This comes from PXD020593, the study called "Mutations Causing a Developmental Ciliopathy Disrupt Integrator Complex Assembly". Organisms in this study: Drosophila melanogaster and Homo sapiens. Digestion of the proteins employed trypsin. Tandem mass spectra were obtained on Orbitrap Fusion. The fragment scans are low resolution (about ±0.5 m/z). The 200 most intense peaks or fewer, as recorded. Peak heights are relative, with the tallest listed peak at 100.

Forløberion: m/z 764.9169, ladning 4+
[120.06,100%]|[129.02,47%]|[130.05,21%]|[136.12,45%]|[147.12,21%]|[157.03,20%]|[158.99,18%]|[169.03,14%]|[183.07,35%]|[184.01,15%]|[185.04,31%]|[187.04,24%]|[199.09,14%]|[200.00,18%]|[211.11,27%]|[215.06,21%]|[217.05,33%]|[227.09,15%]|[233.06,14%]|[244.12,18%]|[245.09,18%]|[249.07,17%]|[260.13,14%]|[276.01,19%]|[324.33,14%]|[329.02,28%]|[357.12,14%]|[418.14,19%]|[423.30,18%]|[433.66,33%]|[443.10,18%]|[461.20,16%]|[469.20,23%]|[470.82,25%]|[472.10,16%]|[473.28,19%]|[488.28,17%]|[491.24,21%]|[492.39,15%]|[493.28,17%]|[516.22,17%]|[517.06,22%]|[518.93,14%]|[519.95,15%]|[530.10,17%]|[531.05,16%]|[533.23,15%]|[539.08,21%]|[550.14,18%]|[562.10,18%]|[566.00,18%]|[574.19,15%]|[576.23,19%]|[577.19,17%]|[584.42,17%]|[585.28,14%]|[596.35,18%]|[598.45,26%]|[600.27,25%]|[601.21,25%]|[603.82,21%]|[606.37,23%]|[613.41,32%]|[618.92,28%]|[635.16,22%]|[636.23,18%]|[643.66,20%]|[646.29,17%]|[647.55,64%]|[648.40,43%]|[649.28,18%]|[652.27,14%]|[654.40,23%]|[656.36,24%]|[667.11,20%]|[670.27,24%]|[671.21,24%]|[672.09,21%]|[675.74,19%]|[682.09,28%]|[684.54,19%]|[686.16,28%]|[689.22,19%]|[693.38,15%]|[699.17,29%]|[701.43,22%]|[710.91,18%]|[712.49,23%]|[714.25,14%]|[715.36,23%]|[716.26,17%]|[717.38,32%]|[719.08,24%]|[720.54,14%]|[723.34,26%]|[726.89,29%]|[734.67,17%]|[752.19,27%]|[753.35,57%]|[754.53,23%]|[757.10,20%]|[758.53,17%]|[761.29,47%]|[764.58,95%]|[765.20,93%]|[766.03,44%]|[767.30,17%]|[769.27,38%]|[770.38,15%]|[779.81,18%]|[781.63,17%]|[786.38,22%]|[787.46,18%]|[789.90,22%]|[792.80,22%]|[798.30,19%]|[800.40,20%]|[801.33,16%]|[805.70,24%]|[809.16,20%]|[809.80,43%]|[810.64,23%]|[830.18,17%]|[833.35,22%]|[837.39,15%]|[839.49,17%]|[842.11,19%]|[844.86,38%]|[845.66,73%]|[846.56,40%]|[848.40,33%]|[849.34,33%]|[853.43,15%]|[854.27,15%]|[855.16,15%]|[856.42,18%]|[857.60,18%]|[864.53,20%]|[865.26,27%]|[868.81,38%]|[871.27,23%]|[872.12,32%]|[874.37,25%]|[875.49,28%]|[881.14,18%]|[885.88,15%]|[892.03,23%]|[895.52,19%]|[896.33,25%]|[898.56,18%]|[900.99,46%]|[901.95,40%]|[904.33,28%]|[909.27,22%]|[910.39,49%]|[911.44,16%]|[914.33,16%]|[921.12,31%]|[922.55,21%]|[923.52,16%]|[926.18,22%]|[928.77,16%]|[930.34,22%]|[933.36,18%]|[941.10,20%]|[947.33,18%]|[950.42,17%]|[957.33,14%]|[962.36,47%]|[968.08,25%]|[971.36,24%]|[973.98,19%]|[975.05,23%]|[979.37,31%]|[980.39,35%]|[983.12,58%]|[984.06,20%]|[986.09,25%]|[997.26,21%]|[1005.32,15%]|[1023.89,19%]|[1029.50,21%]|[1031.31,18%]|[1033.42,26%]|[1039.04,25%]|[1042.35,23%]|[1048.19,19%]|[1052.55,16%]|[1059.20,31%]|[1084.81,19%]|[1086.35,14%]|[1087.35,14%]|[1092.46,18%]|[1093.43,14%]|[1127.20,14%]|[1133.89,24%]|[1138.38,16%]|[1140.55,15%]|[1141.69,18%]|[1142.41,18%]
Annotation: 120.06 immonium F | 129.02 y1-H2O | 147.12 y1 | 244.12 b2 | 260.13 y2 | 357.12 b3 | 433.66 b8^2 | 753.35 y14^2 | 769.27 b7 | 770.38 b7 iso1 | 809.80 y15^2 | 845.66 y16^2 | 868.81 y24^3 | 874.37 y8 | 979.37 b9 | 983.12 y18^2
Possible peptides: {"DKLPFPAPIIFQAISANFPDKGTAQELK": 0.99}
PTMs: none
Share of listed intensity explained: 13%
Bond coverage: 13 of 27
Taxon: Drosophila melanogaster
Measured neutral mass: 3055.638 Da